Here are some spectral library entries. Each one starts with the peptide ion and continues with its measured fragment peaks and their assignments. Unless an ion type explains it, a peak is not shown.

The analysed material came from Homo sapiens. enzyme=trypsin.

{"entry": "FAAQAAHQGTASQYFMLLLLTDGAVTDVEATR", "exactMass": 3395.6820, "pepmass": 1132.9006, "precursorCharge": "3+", "peaks": [[175.120,16,"y1"],[347.208,21,"y3"],[476.244,12,"y4"],[575.315,15,"y5"],[690.345,21,"y6"],[716.835,24,"b14^2"],[790.370,27,"b15^2"],[791.390,80,"y7"],[890.450,47,"y8"],[961.499,23,"y9"],[1018.521,100,"y10"],[1209.606,9,"b23-H2O^2"],[1234.594,88,"y12"],[1329.671,16,"y13-H2O"],[1347.685,99,"y13"],[1460.753,23,"y14"],[1710.786,52,"b16"],[1823.863,78,"b17"]]}
Match confidence: confident